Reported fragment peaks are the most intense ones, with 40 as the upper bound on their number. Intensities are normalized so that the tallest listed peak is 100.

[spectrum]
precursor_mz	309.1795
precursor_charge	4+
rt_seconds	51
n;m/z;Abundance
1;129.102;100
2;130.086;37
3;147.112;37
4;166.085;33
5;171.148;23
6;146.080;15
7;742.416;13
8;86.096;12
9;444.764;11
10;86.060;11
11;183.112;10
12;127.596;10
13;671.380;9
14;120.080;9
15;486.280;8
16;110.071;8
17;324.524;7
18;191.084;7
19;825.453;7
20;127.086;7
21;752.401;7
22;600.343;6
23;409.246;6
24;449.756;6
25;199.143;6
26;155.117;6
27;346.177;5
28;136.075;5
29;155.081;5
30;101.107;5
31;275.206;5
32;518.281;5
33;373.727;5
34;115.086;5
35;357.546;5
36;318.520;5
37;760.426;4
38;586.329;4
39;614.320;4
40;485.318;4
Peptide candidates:
#1 VVM(+15.99)AADRSLKK, 0.99
Monoisotopic mass: 1232.6911 Da
Error: -1.8 ppm
Explained intensity: 57%
Bonds covered: 6 of 10
Protein: Testis-specific Y-encoded-like protein 1 (TSPYL1, Q9H0U9)
Observed mass: 1232.689 Da
Order taken from the database: D6-L9
Annotated peaks: 86.10 imm L/I, 101.11 imm K, 129.10 y1-H2O, 130.09 y1-NH3, 147.11 y1, 171.15 a2, 199.14 b2, 275.21 y2, 346.18 b3, 373.73 y6²⁺, 409.25 y7²⁺, 444.76 y8²⁺, 485.32 internal-RSLK, 486.28 y9-CH4SO²⁺, 518.28 y9²⁺

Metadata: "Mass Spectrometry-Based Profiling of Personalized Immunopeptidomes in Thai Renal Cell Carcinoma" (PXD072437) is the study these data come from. Sample origin: Homo sapiens. Experimental condition: material: kidney tumour tissue; clinical group: renal cell carcinoma; extract: HLA class I immunopeptides (W6/32 immunoprecipitation); fraction: 11. Protease treatment was omitted before the peptides were measured. The peptides were measured on Q Exactive HF.